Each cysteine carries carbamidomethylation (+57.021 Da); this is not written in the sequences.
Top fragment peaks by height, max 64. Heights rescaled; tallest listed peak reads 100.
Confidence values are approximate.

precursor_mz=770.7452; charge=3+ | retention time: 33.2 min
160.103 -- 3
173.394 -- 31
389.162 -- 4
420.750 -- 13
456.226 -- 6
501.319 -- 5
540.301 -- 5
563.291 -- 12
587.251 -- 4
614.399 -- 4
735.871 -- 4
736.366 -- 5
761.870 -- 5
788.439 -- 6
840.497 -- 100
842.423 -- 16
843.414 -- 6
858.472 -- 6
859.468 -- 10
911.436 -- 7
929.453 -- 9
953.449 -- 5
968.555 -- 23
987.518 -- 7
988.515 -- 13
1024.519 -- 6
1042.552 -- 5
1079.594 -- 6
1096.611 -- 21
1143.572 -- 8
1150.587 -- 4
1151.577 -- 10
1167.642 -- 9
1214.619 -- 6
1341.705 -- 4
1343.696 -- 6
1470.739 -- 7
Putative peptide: FHTQTAGVSLTAQQPELNIVR (fairly high)
Precursor mass error: +0.4 ppm; Intensity explained: 68%; Backbone bonds with an ion: 8 of 20; Protein match: Methylmalonyl-CoA mutase large subunit (mutB, A0A0D8FW88); Location: 315-335; Species: Ferrimicrobium acidiphilum; Precursor neutral mass: 2309.214 Da
What each peak is:
| m/z | ion |
|---|---|
| 420.750 | y7(2+) |
| 456.226 | b9-H2O(2+) |
| 501.319 | y4 |
| 540.301 | y9-NH3(2+) |
| 563.291 | b11-H2O(2+) |
| 614.399 | y5 |
| 735.871 | b14(2+) |
| 736.366 | b14(2+) isotope |
| 840.497 | y7 |
| 842.423 | b8 |
| 911.436 | b9-H2O |
| 929.453 | b9 |
| 968.555 | y8 |
| 1024.519 | b10-H2O |
| 1079.594 | y9-NH3 |
| 1096.611 | y9 |
| 1143.572 | b11 |
| 1167.642 | y10 |
| 1214.619 | b12 |
| 1470.739 | b14 |

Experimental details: Organism of origin: Ferrimicrobium acidiphilum DSM 19497. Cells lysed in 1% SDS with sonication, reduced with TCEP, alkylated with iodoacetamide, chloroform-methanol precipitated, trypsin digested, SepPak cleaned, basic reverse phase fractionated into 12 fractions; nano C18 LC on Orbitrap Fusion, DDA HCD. Sample details: run type: fraction series; strain: DSM 19497; material: cells; fraction: basic reverse phase fraction 04. Digestion enzyme: trypsin. Tandem mass spectra were obtained on Orbitrap Fusion by means of HCD fragmentation.